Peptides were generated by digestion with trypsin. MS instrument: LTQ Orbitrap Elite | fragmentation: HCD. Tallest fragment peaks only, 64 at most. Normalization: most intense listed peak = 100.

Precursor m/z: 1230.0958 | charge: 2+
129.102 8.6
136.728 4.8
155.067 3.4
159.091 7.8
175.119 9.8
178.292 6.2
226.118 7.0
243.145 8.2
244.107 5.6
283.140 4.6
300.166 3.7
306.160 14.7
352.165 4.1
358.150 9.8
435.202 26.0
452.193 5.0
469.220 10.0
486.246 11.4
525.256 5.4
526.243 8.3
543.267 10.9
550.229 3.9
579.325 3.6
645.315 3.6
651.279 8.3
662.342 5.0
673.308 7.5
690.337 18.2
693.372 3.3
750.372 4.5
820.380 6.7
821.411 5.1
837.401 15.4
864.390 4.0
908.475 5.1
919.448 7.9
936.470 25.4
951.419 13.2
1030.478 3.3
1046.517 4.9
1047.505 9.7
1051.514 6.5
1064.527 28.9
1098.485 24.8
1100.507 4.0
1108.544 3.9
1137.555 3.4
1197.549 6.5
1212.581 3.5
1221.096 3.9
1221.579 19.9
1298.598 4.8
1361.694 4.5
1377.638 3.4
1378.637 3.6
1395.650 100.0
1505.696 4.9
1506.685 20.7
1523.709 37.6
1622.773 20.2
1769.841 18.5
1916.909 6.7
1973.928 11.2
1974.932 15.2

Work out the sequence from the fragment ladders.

Precursor m/z = 1230.0958, charge = 2+, neutral mass = 2458.177 Da.

With water plus a proton (19.018) as the starting point, the y ladder from the C-terminus reads:
y1 175.119: +156.101 = R
y2 306.160: +131.041 = M
y3 435.202: +129.042 = E
y4 550.229: +115.027 = D
y5 651.279: +101.050 = T
y7 864.390: +213.111 = a gap that could be G + R, or N + V
y8 951.419: +87.029 = S
y9 1098.485: +147.066 = F
y10 1197.549: +99.064 = V
y11 1298.598: +101.049 = T
y12 1395.650: +97.052 = P
y13 1523.709: +128.059 = Q
y14 1622.773: +99.064 = V
y15 1769.841: +147.068 = F
y16 1916.909: +147.068 = F
y17 1973.928: +57.019 = G
MH+ - last y ion: 485.26 = an unassigned stretch

With a proton (1.007) as the starting point, the b ladder from the N-terminus reads:
b2 244.107: +243.100 = a gap that could be D + Q, or E + N, or G + W
b3 358.150: +114.043 = N
b4 486.246: +128.096 = K
b5 543.267: +57.021 = G
b6 690.337: +147.070 = F
b7 837.401: +147.064 = F
b8 936.470: +99.069 = V
b9 1064.527: +128.057 = Q
b ion 1361.694: +297.167 = an unassigned stretch

Reading, N- to C-terminus: [gap 243.100]NKGFFVQPTVFS[gap 213.111]TDEMR (unresolved stretches are given as masses).

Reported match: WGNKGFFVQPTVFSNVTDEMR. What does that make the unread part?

The gap of 243.100 is WG, calculated 243.101.
The gap of 213.111 is NV, calculated 213.111.
The whole peptide comes to 2458.174 Da, against 2458.177 measured.

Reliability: almost certain
Marked peaks:
- 175.119: y(1)
- 306.160: y(2)
- 435.202: y(3)
- 550.229: y(4)
- 651.279: y(5)
- 864.390: y(7)
- 951.419: y(8)
- 1098.485: y(9)
- 1197.549: y(10)
- 1298.598: y(11)
- 1395.650: y(12)
- 1523.709: y(13)
- 1622.773: y(14)
- 1769.841: y(15)
- 1916.909: y(16)
- 1973.928: y(17)
- 1051.514: y(18)++
- 1108.544: y(19)++
- 244.107: b(2)
- 358.150: b(3)
- 486.246: b(4)
- 543.267: b(5)
- 690.337: b(6)
- 837.401: b(7)
- 936.470: b(8)
- 1064.527: b(9)
- 1361.694: b(12)
- 1377.638: y(12)-H2O
- 1378.637: y(12)-NH3
- 1505.696: y(13)-H2O
- 1506.685: y(13)-NH3
- 469.220: b(4)-NH3
- 525.256: b(5)-H2O
- 526.243: b(5)-NH3
- 673.308: b(6)-NH3
- 820.380: b(7)-NH3
- 919.448: b(8)-NH3
- 1046.517: b(9)-H2O
- 1047.505: b(9)-NH3
- 662.342: a(6)
- 908.475: a(8)
- 1221.096: p-H2O++
- 1221.579: p-NH3++
- 226.118: int(QP)
- 243.145: int(NK)
- 300.166: int(GNK)
- 352.165: int(GFF)
- 159.091: immonium W
- 1974.932: y(17) iso1